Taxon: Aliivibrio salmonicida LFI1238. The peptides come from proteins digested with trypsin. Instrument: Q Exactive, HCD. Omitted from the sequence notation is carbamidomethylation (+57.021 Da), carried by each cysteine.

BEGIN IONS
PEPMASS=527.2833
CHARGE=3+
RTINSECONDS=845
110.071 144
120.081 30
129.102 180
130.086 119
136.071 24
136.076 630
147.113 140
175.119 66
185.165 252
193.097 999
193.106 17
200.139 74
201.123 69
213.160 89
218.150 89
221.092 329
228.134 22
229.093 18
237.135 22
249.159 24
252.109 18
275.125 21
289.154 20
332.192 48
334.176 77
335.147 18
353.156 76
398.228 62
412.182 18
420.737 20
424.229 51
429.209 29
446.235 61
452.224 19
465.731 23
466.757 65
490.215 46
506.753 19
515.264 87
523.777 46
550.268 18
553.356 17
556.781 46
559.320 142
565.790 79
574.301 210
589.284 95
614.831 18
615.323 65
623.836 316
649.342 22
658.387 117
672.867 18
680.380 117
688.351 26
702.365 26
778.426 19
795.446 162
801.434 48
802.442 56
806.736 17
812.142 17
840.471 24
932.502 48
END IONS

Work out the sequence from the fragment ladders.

Neutral mass 1578.828 Da (precursor m/z 527.2833, 3+).

y ladder, read from the C-terminal end, beginning with water plus a proton (19.018):
y1 147.113: +128.095 = K
y2 218.150: +71.037 = A
y3 332.192: +114.042 = N
y4 446.235: +114.043 = N
y5 559.320: +113.085 = L/I
y6 658.387: +99.067 = V
y7 795.446: +137.059 = H
y8 932.502: +137.056 = H
Remainder from the last y ion to MH+: 647.33 = an unassigned stretch

With a proton (1.007) as the starting point, the b ladder from the N-terminus reads:
b2 221.092: +220.085 = possibly G + Y
b3 334.176: +113.084 = L/I

Across the two ladders, b 334.176 to the complement of y 932.502: 314.16 = possibly K + W

Together the steps give <gap 220.085>L<gap 314.16>HHVLNNAK, with each open stretch written as its mass. Read L as L or I.

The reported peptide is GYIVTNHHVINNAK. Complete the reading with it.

220.085 = GY (calculated 220.085)
314.16 = VTN (calculated 314.159)
Calculated mass 1578.827 Da; observed 1578.828 Da.

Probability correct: 99%
Fragment matches: 193.097: a2, 136.076: imm(Y), 221.092: b2, 623.836: y11²⁺, 185.165: internal IV-CO, 574.301: y10²⁺, 129.102: y1-H2O, 795.446: y7, 110.071: imm(H), 559.320: y5, 147.113: y1, 130.086: y1-NH3, 658.387: y6, 680.380: y12²⁺, 213.160: internal IV, 218.150: y2, 515.264: y9-NH3²⁺, 565.790: y10-NH3²⁺, 334.176: b3, 353.156: internal TNH, 200.139: y2-H2O, 201.123: y2-NH3, 615.323: y11-NH3²⁺, 466.757: y8²⁺, 398.228: y7²⁺, 446.235: y4, 932.502: y8, 332.192: y3, 523.777: y9²⁺, 490.215: internal TNHH, 429.209: y4-NH3, 228.134: internal IN, 237.135: internal HV, 275.125: internal HH, 452.224: internal VTNH, 778.426: y7-NH3, 614.831: y11-H2O²⁺, 229.093: internal NN, 335.147: internal TNH-H2O, 252.109: internal NH